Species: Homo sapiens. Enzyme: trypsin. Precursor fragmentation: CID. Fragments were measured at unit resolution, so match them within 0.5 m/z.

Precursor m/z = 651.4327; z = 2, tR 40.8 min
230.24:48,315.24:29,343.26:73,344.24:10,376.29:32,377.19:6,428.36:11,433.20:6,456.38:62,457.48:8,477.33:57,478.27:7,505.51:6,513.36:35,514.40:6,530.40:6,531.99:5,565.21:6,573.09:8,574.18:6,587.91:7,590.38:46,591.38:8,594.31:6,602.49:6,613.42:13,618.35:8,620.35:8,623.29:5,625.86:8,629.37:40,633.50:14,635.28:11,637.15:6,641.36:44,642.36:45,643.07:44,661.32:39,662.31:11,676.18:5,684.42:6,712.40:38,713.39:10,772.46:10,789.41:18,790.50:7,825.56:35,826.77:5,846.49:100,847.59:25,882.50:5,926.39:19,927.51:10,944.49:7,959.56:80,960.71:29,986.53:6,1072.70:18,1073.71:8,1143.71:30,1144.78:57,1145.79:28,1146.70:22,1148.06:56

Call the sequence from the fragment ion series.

Precursor (2+) at m/z 651.4327: neutral mass 1300.851 Da.

Stepping through the y ions from the C-terminus, beginning from water plus a proton (19.018):
y1 376.29: +357.27 = K(+229.16)
y2 477.33: +101.04 = T
y3 590.38: +113.05 = L/I
y4 661.32: +70.94 = A
y5 789.41: +128.09 = Q
y6 846.49: +57.08 = G
y7 959.56: +113.07 = L/I
Last y ion to MH+: 342.30 = L/I with the terminal +229.16

b series from the N-terminal end, starting value H+ (1.007):
b1 343.26: +342.25 = L/I with the terminal +229.16
b2 456.38: +113.12 = L/I
b3 513.36: +56.98 = G
b4 641.36: +128.00 = Q
b5 712.40: +71.04 = A
b6 825.56: +113.16 = L/I
Last b ion to MH+ minus water: 458.29 = a gap consistent with K(+229.16) + T

The match is [+229.1629]-LLGQALTK[+229.1629] (calculated mass 1300.848 Da). These steps cannot tell L from I.

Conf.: 99%
Assigned peaks:
* 315.24 = a1
* 343.26 = b1
* 376.29 = y1
* 377.19 = y1 isotope
* 428.36 = a2
* 456.38 = b2
* 457.48 = b2 isotope
* 477.33 = y2
* 478.27 = y2 isotope
* 513.36 = b3
* 514.40 = b3 isotope
* 590.38 = y3
* 591.38 = y3 isotope
* 613.42 = a4
* 641.36 = b4
* 642.36 = prec-H2O++
* 661.32 = y4
* 662.31 = y4 isotope
* 684.42 = a5
* 712.40 = b5
* 713.39 = b5 isotope
* 772.46 = y5-NH3
* 789.41 = y5
* 790.50 = y5 isotope
* 825.56 = b6
* 846.49 = y6
* 847.59 = y6 isotope
* 959.56 = y7
* 960.71 = y7 isotope